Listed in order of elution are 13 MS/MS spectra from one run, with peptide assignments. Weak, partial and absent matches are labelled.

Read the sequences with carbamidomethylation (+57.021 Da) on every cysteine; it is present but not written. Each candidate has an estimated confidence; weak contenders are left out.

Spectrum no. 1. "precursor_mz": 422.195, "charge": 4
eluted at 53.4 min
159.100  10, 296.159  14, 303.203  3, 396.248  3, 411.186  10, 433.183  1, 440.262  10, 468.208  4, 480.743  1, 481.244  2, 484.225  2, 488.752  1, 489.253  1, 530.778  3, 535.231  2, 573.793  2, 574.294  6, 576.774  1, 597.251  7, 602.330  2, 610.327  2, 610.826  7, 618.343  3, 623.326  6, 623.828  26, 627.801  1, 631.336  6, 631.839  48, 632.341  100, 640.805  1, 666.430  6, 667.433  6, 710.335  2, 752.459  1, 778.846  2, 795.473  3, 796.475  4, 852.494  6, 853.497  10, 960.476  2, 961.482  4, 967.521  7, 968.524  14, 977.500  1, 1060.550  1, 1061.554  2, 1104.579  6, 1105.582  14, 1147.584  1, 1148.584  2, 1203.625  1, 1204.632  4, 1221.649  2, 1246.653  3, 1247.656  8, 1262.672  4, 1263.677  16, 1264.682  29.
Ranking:
#1 DYHFVTSREQM(+15.99)EK (confidence 90%)
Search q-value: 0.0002
Ions assigned:
433.18 → c3+
535.23 → z4+
576.77 → c9++
627.80 → z10++
640.81 → c10++
778.85 → c12++

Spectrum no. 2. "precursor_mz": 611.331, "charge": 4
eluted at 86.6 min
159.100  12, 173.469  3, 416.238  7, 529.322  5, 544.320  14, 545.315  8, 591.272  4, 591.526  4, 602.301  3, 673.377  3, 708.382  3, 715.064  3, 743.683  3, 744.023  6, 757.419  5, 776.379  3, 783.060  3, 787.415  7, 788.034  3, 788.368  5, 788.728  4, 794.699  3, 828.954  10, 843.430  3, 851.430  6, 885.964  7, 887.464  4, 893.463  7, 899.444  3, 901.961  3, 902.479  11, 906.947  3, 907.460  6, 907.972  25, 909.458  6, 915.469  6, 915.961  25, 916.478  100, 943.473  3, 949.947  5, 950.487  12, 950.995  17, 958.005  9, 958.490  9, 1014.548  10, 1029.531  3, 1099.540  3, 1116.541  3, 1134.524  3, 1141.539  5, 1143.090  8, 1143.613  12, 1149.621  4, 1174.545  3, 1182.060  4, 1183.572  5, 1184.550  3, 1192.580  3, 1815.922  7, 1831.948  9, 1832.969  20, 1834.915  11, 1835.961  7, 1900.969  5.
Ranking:
#1 ERIQNAGGSVMIQRVNGSLAVSR (confidence 90%)
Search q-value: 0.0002
Ions assigned:
159.10 → z1+
416.24 → z4+
529.32 → z5+
544.32 → c4+
673.38 → z7+
757.42 → z14++
787.42 → z8+
828.95 → c15++
843.43 → c8+
885.96 → c16++
893.46 → z18++
950.49 → z19++
951.00 → z19++ isotope
958.01 → c18++
1014.55 → c19++
1029.53 → c10+
1143.09 → c22++

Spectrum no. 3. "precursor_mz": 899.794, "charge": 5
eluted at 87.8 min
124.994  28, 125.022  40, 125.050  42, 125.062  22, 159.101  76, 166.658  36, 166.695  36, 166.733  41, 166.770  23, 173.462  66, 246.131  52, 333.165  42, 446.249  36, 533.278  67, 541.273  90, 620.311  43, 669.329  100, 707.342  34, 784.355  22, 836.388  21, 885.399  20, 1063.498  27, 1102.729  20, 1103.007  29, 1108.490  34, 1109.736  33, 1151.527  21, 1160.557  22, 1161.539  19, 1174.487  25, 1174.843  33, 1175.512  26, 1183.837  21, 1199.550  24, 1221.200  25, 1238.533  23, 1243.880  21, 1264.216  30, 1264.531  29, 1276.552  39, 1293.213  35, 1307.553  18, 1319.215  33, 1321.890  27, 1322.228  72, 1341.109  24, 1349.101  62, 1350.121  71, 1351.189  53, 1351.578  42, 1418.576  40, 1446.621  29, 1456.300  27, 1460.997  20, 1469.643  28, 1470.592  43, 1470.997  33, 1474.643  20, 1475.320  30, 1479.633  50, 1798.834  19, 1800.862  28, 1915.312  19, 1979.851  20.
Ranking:
#1 DSLAHQDTCENDREEREFDPSGVESTQADLPNESSSLSSR (confidence 90%)
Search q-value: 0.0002
Ions assigned:
159.10 → z1+
246.13 → z2+
333.17 → z3+
446.25 → z4+
533.28 → z5+
541.27 → c5+
620.31 → z6+
669.33 → c6+
707.34 → z7+
784.36 → c7+
836.39 → z8+
885.40 → c8+
1063.50 → y10+
1160.56 → z11+
1174.49 → c10+
1276.55 → z34+++
1319.22 → z35+++
1321.89 → c35+++
1322.23 → c35+++ isotope
1446.62 → c39+++

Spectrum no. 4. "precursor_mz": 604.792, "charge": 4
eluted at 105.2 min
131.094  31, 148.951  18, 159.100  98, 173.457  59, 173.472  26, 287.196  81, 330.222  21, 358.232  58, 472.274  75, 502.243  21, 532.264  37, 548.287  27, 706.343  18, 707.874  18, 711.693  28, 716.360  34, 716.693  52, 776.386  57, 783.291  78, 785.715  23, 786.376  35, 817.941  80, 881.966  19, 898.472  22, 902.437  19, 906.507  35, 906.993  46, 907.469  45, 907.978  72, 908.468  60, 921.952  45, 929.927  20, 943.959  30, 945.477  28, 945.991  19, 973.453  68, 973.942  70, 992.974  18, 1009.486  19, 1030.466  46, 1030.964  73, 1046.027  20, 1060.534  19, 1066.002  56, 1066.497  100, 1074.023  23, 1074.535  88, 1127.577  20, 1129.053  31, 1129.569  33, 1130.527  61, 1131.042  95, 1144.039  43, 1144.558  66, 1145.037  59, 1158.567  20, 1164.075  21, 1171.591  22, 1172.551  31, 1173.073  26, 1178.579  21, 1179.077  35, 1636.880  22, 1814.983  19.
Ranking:
#1 YCPCGQTPLSQLLEHGSNARK (confidence 90%)
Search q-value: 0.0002
Ions assigned:
131.09 → z1+
287.20 → z2+
358.23 → z3+
472.27 → z4+
783.29 → c6+
817.94 → z15++
881.97 → z16++
929.93 → c16++
973.45 → c17++
1030.47 → c18++
1030.96 → c18++ isotope
1066.00 → c19++
1066.50 → c19++ isotope
1144.04 → c20++

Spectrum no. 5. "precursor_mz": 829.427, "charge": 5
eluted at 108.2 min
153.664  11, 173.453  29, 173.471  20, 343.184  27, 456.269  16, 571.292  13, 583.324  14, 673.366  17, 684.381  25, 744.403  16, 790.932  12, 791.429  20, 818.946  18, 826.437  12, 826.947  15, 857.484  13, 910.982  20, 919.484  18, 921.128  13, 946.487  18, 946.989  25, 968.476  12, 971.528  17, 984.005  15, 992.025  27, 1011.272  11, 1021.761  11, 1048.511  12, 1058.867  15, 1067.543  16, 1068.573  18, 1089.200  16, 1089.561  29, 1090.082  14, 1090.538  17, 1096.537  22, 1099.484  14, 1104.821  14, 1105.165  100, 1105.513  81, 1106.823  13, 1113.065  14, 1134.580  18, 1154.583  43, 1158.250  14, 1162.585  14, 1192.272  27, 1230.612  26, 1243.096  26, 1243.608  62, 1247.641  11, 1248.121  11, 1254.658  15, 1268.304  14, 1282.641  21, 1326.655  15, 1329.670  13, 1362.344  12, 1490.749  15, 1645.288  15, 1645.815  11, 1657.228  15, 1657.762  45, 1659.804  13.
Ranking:
#1 SDSLRPALNSPVERPSPDLEEGEASVQTERVPLDLSPR (confidence 90%)
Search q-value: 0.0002
Ions assigned:
343.18 → z3+
456.27 → z4+
571.29 → z5+
583.32 → z10++
673.37 → c6+
684.38 → z6+
744.40 → c7+
790.93 → z14++
791.43 → z14++ isotope
818.95 → c15++
826.44 → z15++
857.48 → c8+
910.98 → c17++
919.48 → z17++
921.13 → z25+++
971.53 → c9+
984.01 → z18++
1048.51 → z19++
1089.56 → c20++
1096.54 → z30+++
1162.59 → z21++
1254.66 → c12+
1282.64 → c24++

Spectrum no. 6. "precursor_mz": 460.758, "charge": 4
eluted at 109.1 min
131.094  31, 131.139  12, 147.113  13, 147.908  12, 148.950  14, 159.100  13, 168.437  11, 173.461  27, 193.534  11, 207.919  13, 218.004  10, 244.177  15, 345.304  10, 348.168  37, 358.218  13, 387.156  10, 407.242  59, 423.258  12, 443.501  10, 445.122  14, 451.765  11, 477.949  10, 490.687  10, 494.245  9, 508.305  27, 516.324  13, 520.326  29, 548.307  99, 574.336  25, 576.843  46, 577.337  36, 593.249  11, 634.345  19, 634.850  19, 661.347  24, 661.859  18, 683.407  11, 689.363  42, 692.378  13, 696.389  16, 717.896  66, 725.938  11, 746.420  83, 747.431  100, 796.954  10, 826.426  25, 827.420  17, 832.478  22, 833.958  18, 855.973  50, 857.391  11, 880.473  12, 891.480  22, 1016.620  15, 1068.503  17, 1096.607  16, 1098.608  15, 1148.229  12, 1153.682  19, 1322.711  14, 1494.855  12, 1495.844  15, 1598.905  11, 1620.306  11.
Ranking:
#1 ACVLIDHLREPLYIK (confidence 99%)
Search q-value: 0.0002
Ions assigned:
131.09 → z1+
147.11 → y1+
244.18 → z2+
348.17 → c3+
407.24 → z3+
423.26 → y3+
451.77 → z7++
508.31 → z8++
520.33 → z4+
548.31 → c9++
574.34 → c5+
576.84 → z9++
634.35 → z10++
634.85 → z10++ isotope
661.35 → c11++
689.36 → c6+
717.90 → c12++
746.42 → z6+
747.43 → z12++
796.95 → z13++
826.43 → c7+
855.97 → c14++
1494.86 → z12+H+

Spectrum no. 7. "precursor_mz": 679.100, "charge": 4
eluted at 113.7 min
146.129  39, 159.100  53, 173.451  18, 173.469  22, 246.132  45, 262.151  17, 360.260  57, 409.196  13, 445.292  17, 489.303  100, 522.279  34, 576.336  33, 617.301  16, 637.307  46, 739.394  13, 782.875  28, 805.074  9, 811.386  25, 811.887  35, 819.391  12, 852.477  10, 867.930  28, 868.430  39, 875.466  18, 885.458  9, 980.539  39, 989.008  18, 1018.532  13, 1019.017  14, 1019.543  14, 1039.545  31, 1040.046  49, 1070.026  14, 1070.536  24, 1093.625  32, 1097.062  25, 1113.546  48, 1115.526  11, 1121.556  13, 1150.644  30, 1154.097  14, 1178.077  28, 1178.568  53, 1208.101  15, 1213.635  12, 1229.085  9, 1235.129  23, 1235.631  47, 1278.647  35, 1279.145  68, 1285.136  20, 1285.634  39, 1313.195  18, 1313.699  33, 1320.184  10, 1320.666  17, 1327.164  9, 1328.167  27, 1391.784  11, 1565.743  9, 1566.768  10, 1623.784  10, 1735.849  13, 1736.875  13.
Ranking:
#1 KLTESYIQLGLQCAGGAGRGDLYSR (confidence 99%)
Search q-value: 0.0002
Ions assigned:
146.13 → c1+
159.10 → z1+
246.13 → z2+
262.15 → y2+
360.26 → c3+
409.20 → z3+
489.30 → c4+
522.28 → z4+
576.34 → c5+
637.31 → z5+
739.39 → c6+
782.88 → z15++
811.39 → z16++
811.89 → z16++ isotope
819.39 → z23+++
852.48 → c7+
867.93 → z17++
868.43 → z17++ isotope
980.54 → c8+
1039.55 → c20++
1040.05 → c20++ isotope
1070.03 → z20++
1070.54 → z20++ isotope
1093.63 → c9+
1097.06 → c21++
1113.55 → z21++
1150.64 → c10+
1178.08 → z22++
1235.13 → c23++
1235.63 → c23++ isotope
1278.65 → c24++
1279.15 → c24++ isotope
1285.14 → z24++
1285.63 → z24++ isotope
1391.78 → c12+
1565.74 → z15+H+
1735.85 → z17+H+

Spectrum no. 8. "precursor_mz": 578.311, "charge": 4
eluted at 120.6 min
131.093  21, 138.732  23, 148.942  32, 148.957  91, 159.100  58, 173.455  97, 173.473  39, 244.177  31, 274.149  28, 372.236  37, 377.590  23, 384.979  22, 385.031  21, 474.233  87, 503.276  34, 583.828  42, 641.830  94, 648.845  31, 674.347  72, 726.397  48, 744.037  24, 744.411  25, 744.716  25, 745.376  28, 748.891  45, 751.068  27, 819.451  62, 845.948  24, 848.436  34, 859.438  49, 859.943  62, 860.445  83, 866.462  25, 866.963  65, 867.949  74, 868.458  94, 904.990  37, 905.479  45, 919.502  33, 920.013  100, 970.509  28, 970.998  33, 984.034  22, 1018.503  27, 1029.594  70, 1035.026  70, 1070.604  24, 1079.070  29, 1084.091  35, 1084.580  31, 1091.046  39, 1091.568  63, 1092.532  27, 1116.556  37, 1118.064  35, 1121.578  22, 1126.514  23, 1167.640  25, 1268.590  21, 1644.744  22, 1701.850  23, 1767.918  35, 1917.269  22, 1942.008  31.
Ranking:
#1 QQAELSSVREHTLAQLMQLK (confidence 99%)
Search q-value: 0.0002
Ions assigned:
131.09 → z1+
244.18 → z2+
274.15 → c2+
372.24 → z3+
474.23 → c4+
503.28 → z4+
583.83 → z10++
641.83 → c11++
674.35 → c6+
726.40 → z12++
744.41 → z6+
748.89 → c13++
819.45 → z14++
848.44 → c15++
859.44 → c8-H+
860.45 → c8+
904.99 → c16++
919.50 → z16++
970.51 → c17++
984.03 → z17++
1029.59 → z9+

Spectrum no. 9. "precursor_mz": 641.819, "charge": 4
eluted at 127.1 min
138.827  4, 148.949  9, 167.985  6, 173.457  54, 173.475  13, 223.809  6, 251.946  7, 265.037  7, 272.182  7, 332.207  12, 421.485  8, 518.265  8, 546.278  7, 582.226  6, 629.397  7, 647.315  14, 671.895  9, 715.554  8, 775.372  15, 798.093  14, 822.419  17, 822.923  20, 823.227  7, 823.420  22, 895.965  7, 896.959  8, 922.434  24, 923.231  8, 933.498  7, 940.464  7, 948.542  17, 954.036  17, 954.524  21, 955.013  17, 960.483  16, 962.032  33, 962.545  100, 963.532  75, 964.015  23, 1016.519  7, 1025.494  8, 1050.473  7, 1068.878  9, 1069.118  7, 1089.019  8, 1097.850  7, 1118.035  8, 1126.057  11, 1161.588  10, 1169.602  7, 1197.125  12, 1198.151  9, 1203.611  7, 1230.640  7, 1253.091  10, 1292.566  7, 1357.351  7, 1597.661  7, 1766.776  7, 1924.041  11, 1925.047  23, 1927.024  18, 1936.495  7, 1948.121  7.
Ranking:
#1 RASADEQFFPLGQTMSNSLHSIK (confidence 90%)
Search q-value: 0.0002
Ions assigned:
332.21 → c3+
518.27 → c5+
647.32 → c6+
775.37 → c7+
822.42 → z15++
822.92 → z15++ isotope
823.42 → z15++ 2nd isotope
895.97 → z16++
922.43 → c8+
1016.52 → y9+
1118.04 → c20++

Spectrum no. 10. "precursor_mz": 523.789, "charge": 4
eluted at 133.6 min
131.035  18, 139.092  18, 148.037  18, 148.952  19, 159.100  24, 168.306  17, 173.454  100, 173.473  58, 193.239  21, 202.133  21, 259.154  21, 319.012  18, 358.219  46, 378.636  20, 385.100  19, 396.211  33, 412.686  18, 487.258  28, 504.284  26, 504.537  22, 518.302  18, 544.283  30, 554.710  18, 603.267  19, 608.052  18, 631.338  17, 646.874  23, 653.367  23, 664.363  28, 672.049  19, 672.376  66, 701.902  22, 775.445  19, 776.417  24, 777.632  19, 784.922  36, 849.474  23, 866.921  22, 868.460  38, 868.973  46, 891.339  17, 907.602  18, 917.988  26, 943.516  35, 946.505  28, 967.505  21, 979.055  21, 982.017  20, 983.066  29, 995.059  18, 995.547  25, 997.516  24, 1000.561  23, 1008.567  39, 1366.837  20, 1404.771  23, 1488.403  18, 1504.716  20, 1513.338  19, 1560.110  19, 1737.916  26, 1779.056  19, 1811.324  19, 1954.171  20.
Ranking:
#1 SRPEGFLPASLLPFPAHGAK (confidence 90%)
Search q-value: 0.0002
Ions assigned:
202.13 → z2+
259.15 → z3+
358.22 → c3+
396.21 → z4+
487.26 → c4+
544.28 → c5+
631.34 → c18+++
701.90 → z14++
775.45 → z15++
849.47 → c16++
868.46 → z17++
917.99 → c17++
946.51 → c18++
982.02 → c19++
995.06 → z19++

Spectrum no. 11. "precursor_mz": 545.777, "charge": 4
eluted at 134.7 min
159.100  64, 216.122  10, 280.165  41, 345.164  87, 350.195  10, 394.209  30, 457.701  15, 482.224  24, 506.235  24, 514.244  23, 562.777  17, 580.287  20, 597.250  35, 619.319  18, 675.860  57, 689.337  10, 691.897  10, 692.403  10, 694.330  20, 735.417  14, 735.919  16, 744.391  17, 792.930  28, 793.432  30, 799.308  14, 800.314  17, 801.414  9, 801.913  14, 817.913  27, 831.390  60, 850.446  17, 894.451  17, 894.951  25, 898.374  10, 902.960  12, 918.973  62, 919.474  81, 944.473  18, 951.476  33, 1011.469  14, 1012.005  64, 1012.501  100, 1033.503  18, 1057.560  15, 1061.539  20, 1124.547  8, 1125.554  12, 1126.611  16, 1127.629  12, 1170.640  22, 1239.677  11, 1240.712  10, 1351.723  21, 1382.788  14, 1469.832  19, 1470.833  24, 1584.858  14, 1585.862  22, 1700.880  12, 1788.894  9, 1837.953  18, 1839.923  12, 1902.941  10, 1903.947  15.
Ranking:
#1 VYNWNHIILLVSDDHEGR (confidence 99%)
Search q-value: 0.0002
Ions assigned:
159.10 → z1+
216.12 → z2+
280.17 → c2+
345.16 → z3+
394.21 → c3+
482.22 → z4+
506.24 → z9++
562.78 → z10++
580.29 → c4+
597.25 → z5+
619.32 → z11++
675.86 → z12++
691.90 → c11++
692.40 → c11++ isotope
694.33 → c5+
735.42 → c12++
735.92 → c12++ isotope
744.39 → z13++
792.93 → c13++
793.43 → c13++ isotope
799.31 → z7+
800.31 → z7+H+
801.41 → z14++
801.91 → z14++ isotope
831.39 → c6+
850.45 → c14++
894.45 → z15++
894.95 → z15++ isotope
898.37 → z8+
918.97 → c15++
919.47 → c15++ isotope
944.47 → c7+
951.48 → z16++
1011.47 → z9+
1012.01 → c17++
1012.50 → c17++ isotope
1057.56 → c8+
1124.55 → z10+
1125.55 → z10+H+
1170.64 → c9+
1351.72 → z12+H+
1382.79 → c11+
1469.83 → c12+
1470.83 → c12+ isotope
1584.86 → c13+
1585.86 → c13+ isotope
1788.89 → z15+H+
1902.94 → z16+H+
1903.95 → z16+H+ isotope

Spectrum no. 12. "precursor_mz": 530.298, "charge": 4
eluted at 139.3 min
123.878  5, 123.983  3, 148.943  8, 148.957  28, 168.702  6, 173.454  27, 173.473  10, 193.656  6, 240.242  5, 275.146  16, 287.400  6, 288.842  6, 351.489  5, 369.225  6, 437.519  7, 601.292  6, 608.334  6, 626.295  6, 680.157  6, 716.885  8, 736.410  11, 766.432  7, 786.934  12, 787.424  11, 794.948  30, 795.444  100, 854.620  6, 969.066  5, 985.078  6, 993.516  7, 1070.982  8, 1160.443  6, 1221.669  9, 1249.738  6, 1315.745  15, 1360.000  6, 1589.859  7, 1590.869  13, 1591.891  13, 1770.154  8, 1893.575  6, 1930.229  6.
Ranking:
#1 KPSVTKPNNIKAM(+15.99)FIASAGK (confidence 60%)
Ions assigned:
795.44 → c14++
1589.86 → c14+
1590.87 → z15+H+

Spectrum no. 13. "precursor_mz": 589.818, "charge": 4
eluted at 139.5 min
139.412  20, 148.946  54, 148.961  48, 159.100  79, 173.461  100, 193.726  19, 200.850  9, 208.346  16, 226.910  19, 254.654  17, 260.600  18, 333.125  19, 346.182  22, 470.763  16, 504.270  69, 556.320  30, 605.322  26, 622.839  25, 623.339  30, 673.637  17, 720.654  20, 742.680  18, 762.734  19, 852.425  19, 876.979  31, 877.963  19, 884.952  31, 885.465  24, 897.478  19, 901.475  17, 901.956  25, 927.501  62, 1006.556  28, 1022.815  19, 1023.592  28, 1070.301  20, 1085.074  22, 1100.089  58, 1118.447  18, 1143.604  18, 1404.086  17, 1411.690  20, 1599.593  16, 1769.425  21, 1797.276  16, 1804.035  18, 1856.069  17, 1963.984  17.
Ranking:
#1 GDRLPKPELCPPVLYTLMTR (confidence 90%)
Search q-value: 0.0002
Ions assigned:
159.10 → z1+
346.18 → c3+
504.27 → z4+
556.32 → c5+
605.32 → z5+
876.98 → c15++
901.48 → z15++
927.50 → c16++
1006.56 → z17++
1023.59 → c9+
1100.09 → c19++

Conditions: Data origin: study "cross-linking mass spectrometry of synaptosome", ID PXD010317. The sample under study is from Mus musculus. Synaptosomes/microsomes isolated by sucrose-gradient centrifugation, cross-linked with 1 mM DSSO, reduced, alkylated, Lys-C/trypsin digested, SCX fractionated; C18 reversed-phase LC on Orbitrap with CID-MS2-MS3-ETD-MS2 acquisition. Conditions of this sample: run type: fraction series; strain: C57BL/6; material: hippocampus; extract: synaptosome fraction; treatment: DSSO cross-linking; fraction: SCX fraction 19. Enzyme: trypsin. Instrument: LTQ Orbitrap Elite, ETD.